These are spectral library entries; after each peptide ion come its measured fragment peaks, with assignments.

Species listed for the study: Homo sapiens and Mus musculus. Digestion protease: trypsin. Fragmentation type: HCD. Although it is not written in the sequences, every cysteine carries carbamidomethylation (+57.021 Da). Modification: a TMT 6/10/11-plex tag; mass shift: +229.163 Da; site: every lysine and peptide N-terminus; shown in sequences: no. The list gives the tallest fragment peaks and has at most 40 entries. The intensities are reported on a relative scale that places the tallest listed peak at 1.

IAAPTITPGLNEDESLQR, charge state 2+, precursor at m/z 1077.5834
{173.149, 0.05}
{175.118, 0.15} <y1>
{230.170, 0.90} <intact tag>
{286.151, 0.05} <y2-NH3>
{303.177, 0.05} <y2>
{315.259, 0.40} <a1>
{342.269, 0.05}
{343.254, 0.61} <b1>
{376.275, 0.05}
{382.208, 0.05} <internal-PGLN>
{386.296, 0.13} <a2>
{414.291, 1.00} <b2>
{457.333, 0.16} <a3>
{485.328, 0.75} <b3>
{503.293, 0.17} <y4>
{626.279, 0.06} <internal-PGLNED>
{632.337, 0.41} <y5>
{683.430, 0.17} <b5>
{747.364, 0.11} <y6>
{768.517, 0.06} <a6>
{796.514, 0.10} <b6>
{897.559, 0.13} <b7>
{1161.548, 0.04}
{1240.582, 0.05} <y11-NH3>
{1257.607, 0.22} <y11>
{1258.608, 0.31} <y11 iso1>
{1314.639, 0.04}
{1315.630, 0.05}
{1358.648, 0.07} <y12>
{1359.649, 0.12}
{1472.742, 0.05}
{1573.795, 0.04}
{1626.811, 0.07}
{1652.823, 0.07} <y15-NH3>
{1669.834, 0.15} <y15>
{1670.839, 0.50}
{1741.872, 0.15}
{1812.907, 0.20}
{1997.019, 0.06}
{1998.037, 0.09}
Probability correct: 0.99

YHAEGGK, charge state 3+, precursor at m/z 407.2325
{110.071, 0.39} <imm(H)>
{173.092, 0.06} <internal-AE-CO>
{175.119, 0.03}
{176.160, 0.03}
{188.160, 0.03}
{201.087, 0.04} <internal-AE>
{209.103, 0.03} <internal-HA>
{230.170, 0.82} <intact tag>
{247.197, 0.02}
{248.181, 0.03}
{251.652, 1.00}
{257.171, 0.03}
{265.650, 0.51} <b2^2>
{269.663, 0.02}
{287.170, 0.02}
{301.169, 0.06} <b3^2>
{313.244, 0.03}
{330.270, 0.03}
{365.238, 0.23} <a1>
{365.690, 0.03} <b4^2>
{374.222, 0.03}
{375.225, 0.07}
{376.276, 0.32} <y1>
{386.261, 0.03}
{393.234, 0.68} <b1>
{410.261, 0.04}
{473.293, 0.08} <y3-NH3>
{490.319, 0.34} <y3>
{501.289, 0.02}
{502.297, 0.14} <a2>
{513.337, 0.03}
{521.293, 0.03}
{530.293, 0.42} <b2>
{534.345, 0.02}
{578.314, 0.04}
{601.343, 0.11}
{619.361, 0.16} <y4>
{679.363, 0.03}
{690.398, 0.06} <y5>
{707.356, 0.03}
Probability correct: 0.98

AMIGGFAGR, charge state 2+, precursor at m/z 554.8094
{110.071, 0.11}
{120.080, 0.17} <imm(F)>
{158.091, 0.13} <y1-NH3>
{159.091, 0.21}
{175.118, 0.42} <y1>
{188.159, 0.10}
{215.113, 0.07} <y2-NH3>
{230.169, 1.00} <intact tag>
{248.180, 0.13}
{273.211, 0.15} <a1>
{286.149, 0.08} <y3-NH3>
{301.206, 0.22} <b1>
{343.253, 0.07}
{344.171, 0.09}
{359.212, 0.08}
{372.243, 0.09}
{376.275, 0.29}
{377.237, 0.08}
{432.246, 0.16} <b2>
{473.291, 0.09}
{490.316, 0.13}
{522.847, 0.09}
{545.330, 0.06} <b3>
{564.287, 0.11} <y6>
{601.349, 0.28}
{619.361, 0.08}
{644.378, 0.10}
{659.372, 0.25} <b5>
{677.372, 0.09} <y7>
{748.415, 0.18}
{778.443, 0.08} <a6>
{806.439, 0.14} <b6>
{808.410, 0.20} <y8>
{879.459, 0.13}
{933.469, 0.07}
{934.477, 0.08}
{950.494, 0.28}
{951.498, 0.60}
{954.505, 0.36}
{955.523, 0.08}
Probability correct: 0.99

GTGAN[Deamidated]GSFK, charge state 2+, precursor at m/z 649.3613
{110.071, 0.06}
{173.150, 0.04}
{175.119, 0.08}
{176.160, 0.05}
{186.153, 0.06}
{188.159, 0.09}
{230.170, 1.00} <intact tag>
{248.180, 0.12}
{259.197, 0.06} <a1>
{287.191, 0.14} <b1>
{360.245, 0.07} <a2>
{376.274, 0.31} <y1>
{388.241, 0.06} <b2>
{393.232, 0.06}
{394.235, 0.06}
{445.259, 0.06} <b3>
{488.301, 0.08} <a4>
{516.295, 0.06} <b4>
{523.344, 0.09} <y2>
{559.338, 0.05}
{621.347, 0.04}
{631.322, 0.40} <b5>
{640.364, 0.06}
{640.857, 0.05}
{667.395, 0.37} <y4>
{688.344, 0.06} <b6>
{747.383, 0.06}
{775.357, 0.05}
{782.421, 0.08} <y5>
{853.464, 0.05} <y6>
{910.474, 0.06} <y7>
{922.448, 0.06} <b8>
{940.464, 0.05}
{1068.550, 0.09}
{1069.539, 0.06}
{1122.576, 0.07}
{1125.590, 0.05}
{1139.596, 0.13}
{1140.588, 0.37}
{1143.590, 0.24}
Probability correct: 0.99